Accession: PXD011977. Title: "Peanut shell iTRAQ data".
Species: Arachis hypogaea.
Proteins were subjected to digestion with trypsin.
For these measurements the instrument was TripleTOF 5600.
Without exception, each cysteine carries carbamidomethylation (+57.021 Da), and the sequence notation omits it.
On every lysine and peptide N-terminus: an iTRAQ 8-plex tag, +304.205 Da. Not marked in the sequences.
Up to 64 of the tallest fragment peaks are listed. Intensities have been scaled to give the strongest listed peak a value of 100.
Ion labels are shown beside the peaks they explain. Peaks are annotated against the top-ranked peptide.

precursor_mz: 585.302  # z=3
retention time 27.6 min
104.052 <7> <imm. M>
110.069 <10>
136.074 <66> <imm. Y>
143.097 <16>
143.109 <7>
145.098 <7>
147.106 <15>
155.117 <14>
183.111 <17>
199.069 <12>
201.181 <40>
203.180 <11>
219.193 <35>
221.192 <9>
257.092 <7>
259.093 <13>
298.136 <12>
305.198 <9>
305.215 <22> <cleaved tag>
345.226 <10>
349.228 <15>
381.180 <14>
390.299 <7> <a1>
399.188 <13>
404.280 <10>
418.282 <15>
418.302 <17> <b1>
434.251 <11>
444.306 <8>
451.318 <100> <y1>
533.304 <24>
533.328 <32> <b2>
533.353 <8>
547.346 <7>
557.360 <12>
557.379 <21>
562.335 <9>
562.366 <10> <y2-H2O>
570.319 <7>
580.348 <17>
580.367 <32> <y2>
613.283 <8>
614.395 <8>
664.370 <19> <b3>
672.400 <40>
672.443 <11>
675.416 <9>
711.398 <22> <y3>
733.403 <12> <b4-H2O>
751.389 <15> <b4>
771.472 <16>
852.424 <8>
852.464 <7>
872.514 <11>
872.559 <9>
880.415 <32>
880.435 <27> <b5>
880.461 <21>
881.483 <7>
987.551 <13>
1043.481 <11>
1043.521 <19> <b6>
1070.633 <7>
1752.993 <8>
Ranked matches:
  IDMSEYMEK (confidence 0.99)
Mods: only the fixed ones
Calculated monoisotopic mass: 1752.8888 Da
Matched intensity: 38%
Cleavages seen: 8 of 8
Measured neutral mass: 1752.884 Da
Order not fixed by the main ion series: none